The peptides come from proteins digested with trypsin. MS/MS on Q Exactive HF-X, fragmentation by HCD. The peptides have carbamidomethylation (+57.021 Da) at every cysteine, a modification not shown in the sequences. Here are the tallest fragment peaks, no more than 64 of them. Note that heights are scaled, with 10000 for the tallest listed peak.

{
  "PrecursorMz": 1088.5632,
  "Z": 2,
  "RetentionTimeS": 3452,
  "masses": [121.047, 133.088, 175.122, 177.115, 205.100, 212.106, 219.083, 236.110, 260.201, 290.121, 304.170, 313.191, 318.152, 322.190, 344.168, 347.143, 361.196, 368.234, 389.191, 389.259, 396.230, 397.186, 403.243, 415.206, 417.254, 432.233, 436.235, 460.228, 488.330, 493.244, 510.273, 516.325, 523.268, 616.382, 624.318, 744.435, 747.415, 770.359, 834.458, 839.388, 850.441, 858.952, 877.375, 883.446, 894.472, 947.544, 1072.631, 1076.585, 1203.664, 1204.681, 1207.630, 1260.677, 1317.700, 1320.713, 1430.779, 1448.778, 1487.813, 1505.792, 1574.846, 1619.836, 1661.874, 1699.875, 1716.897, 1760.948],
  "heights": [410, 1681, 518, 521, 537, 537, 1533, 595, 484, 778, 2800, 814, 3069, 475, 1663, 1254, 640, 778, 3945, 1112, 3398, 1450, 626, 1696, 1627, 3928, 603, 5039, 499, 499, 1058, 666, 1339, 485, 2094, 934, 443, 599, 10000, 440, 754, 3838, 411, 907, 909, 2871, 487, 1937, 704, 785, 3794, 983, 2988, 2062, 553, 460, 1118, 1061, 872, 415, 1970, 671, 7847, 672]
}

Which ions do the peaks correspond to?
y1+: 175.122
y2+: 322.190
y3+: 436.235
y4+: 523.268
y5+: 624.318
y7+: 834.458
y8+: 947.544
y9+: 1076.585
y10+: 1207.630
y11+: 1320.713
y12+: 1448.778
y13+: 1505.792
y14+: 1619.836
y15+: 1716.897
y15++: 858.952
y16++: 894.472
b3+: 318.152
b4+: 389.191
b5+: 460.228
y12-H2O+: 1430.779
y15-NH3+: 1699.875
y15-NH3++: 850.441
b5-CH4SO+: 396.230
b9-NH3+: 839.388
a4+: 361.196
a5+: 432.233
int(PN): 212.106
int(M(+15.99)A): 219.083
int(M(+15.99)AA): 290.121
int(PNGQ): 397.186
int(PNGQI): 510.273

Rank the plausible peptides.
GLM(+15.99)AAPNGQIMELPITSNFR, 99%
Probably mixed in: FGVIVSSGIGGMNTIQEQVIK (2+, m/z 1089.10): b2+ 205.100, y2+ 260.201, b3+ 304.170, b4+ 417.254, b5+ 516.325, y6+ 744.435, b8+ 747.415, y11+ 1260.677, y12+ 1317.700, y14+ 1487.813, y15+ 1574.846, y16+ 1661.874, y17+ 1760.948